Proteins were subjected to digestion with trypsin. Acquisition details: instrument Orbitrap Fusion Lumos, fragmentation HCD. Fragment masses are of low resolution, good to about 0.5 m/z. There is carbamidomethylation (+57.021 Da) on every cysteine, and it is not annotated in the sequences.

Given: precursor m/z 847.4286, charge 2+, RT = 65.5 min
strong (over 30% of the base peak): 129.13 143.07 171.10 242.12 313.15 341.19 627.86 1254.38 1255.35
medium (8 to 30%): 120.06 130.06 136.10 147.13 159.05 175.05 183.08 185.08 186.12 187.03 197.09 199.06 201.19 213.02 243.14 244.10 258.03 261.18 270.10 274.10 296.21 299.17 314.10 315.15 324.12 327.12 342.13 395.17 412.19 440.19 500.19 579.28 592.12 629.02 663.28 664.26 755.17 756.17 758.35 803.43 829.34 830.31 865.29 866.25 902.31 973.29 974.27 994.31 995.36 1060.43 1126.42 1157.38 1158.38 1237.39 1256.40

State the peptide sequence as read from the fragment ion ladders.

Precursor m/z = 847.4286, charge = 2+, neutral mass = 1692.843 Da.

y series, read from the C-terminus, beginning at water plus a proton (19.018):
y1 147.13: +128.11 = K/Q
y2 261.18: +114.05 = N
y? 592.12: +330.94 = residues left unassigned
y? 755.17: +163.05 = Y
y? 902.31: +147.14 = F
y? 973.29: +70.98 = A
y? 1060.43: +87.14 = S
y? 1157.38: +96.95 = P
y? 1254.38: +97.00 = P
Remaining mass between the last y ion and MH+: 439.47 = residues left unassigned

b ions in order from the N-terminus, measured from a proton (1.007):
b2 171.10: +170.09 = a gap, perhaps A + V, or G + L/I
b3 242.12: +71.02 = A
b4 341.19: +99.07 = V
b5 440.19: +99.00 = V

These steps get as far as (170.09 Da)AVVPPSAFY(330.94 Da)N(K/Q), leaving the gaps open.

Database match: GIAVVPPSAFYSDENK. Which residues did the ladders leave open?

- GI: calculated 170.106, observed 170.09
- SDE: calculated 331.102, observed 330.94
The peptide's calculated mass is 1692.836 Da.

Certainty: 0.99
Assignments: [(242.12, "b3"), (1254.38, "y11"), (627.86, "y11++"), (341.19, "b4"), (1255.35, "y11 isotope"), (129.13, "y1-H2O"), (171.10, "b2"), (313.15, "a4"), (143.07, "a2"), (120.06, "immonium F"), (136.10, "immonium Y"), (412.19, "a5"), (1157.38, "y10"), (147.13, "y1"), (440.19, "b5"), (592.12, "y5"), (902.31, "y7"), (579.28, "y10++"), (1060.43, "y9"), (755.17, "y6"), (261.18, "y2"), (973.29, "y8")]